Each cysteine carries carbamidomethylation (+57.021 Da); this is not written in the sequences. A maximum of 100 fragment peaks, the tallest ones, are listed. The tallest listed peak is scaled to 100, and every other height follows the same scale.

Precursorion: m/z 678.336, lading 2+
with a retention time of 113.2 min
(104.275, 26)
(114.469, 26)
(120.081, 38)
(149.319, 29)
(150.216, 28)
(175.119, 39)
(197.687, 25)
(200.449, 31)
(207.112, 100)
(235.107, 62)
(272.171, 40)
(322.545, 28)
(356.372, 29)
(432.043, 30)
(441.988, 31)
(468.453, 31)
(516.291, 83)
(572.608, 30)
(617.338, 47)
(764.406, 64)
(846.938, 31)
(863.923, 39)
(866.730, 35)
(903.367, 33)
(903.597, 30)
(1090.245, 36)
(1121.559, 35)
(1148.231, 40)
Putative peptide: AYEIDFTPPFR (99%)
Modified residues: none
Explained intensity: 43%
Bonds covered: 5 of 10
From protein: Lysine--tRNA ligase (KARS1, A0A671XKX2)
Protein positions: 402-412
Observed mass: 1354.657 Da
Assigned peaks: 120.081 = immonium F, 175.119 = y(1)+, 207.112 = a(2)+, 235.107 = b(2)+, 516.291 = y(4)+, 617.338 = y(5)+, 764.406 = y(6)+, 1121.559 = y(9)+

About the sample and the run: Source species: Sparus aurata. The sample: material: skin mucus; treatment: hypoxia. The protein sample was treated with trypsin for digestion. Data were collected on Q Exactive.